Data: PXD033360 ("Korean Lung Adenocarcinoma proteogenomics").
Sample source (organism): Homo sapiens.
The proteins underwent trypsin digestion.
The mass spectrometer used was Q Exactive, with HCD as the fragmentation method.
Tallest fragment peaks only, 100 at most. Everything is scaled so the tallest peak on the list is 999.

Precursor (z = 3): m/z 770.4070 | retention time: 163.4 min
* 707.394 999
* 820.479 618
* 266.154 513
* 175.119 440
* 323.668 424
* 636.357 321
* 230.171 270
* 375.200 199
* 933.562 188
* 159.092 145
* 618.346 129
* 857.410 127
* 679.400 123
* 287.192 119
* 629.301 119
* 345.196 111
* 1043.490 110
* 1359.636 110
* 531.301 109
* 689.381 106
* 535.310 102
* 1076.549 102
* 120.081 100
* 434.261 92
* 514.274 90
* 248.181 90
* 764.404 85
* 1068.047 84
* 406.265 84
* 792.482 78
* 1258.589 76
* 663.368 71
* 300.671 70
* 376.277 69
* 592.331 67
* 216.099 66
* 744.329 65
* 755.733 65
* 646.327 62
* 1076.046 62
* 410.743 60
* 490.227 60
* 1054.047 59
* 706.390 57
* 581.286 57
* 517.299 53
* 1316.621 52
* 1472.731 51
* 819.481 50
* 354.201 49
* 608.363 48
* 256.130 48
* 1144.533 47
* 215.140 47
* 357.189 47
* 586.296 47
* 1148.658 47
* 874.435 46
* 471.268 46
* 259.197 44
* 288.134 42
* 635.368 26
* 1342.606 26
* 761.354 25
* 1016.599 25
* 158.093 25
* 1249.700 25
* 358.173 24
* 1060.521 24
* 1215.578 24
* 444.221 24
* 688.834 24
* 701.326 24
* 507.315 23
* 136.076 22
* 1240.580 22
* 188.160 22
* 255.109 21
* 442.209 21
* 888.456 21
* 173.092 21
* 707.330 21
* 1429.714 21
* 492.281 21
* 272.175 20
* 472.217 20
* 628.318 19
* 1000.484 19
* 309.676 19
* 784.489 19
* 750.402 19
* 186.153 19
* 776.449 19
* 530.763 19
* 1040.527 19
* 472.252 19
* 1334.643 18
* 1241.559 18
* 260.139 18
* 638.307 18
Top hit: [TMT6plex]-GFTTAILTNTWLDDRAER, 99%
Modified residues: a TMT 6/10/11-plex tag on the N-terminus
Mass error: -1.0 ppm
Protein match: Bifunctional epoxide hydrolase 2 (EPHX2, P34913)
Position in protein: 116-133
Precursor neutral mass: 2308.199 Da
Assigned peaks: y1 = 175.119, y3 = 375.200, y4 = 531.301, y4²⁺ = 266.154, y5 = 646.327, y5²⁺ = 323.668, y6 = 761.354, y7 = 874.435, y8 = 1060.521, y8²⁺ = 530.763, y9²⁺ = 581.286, y10²⁺ = 638.307, y11²⁺ = 688.834, b1 = 287.192, b2 = 434.261, b3 = 535.310, b4 = 636.357, b5 = 707.394, b6 = 820.479, b7 = 933.562, b9 = 1148.658, b10 = 1249.700, b17²⁺ = 1068.047, y1-NH3 = 158.093, y3-H2O = 357.189, y3-NH3 = 358.173, y4-NH3 = 514.274, y5-H2O = 628.318, y5-NH3 = 629.301, y6-NH3 = 744.329, y7-NH3 = 857.410, y8-NH3 = 1043.490, y9-NH3 = 1144.533, y10-NH3 = 1258.589, y11-NH3 = 1359.636, b3-H2O = 517.299, b4-H2O = 618.346, b5-H2O = 689.381, b8-H2O = 1016.599, a1 = 259.197, a2 = 406.265, a3 = 507.315, a4 = 608.363, a5 = 679.400, a6 = 792.482, parent-H2O³⁺ = 764.404, int. TA = 173.092, int. LT = 215.140, int. TN = 216.099, int. TW-CO = 260.139, int. TW = 288.134, int. DRAE = 472.217, immonium F = 120.081, immonium W = 159.092, whole tag = 230.171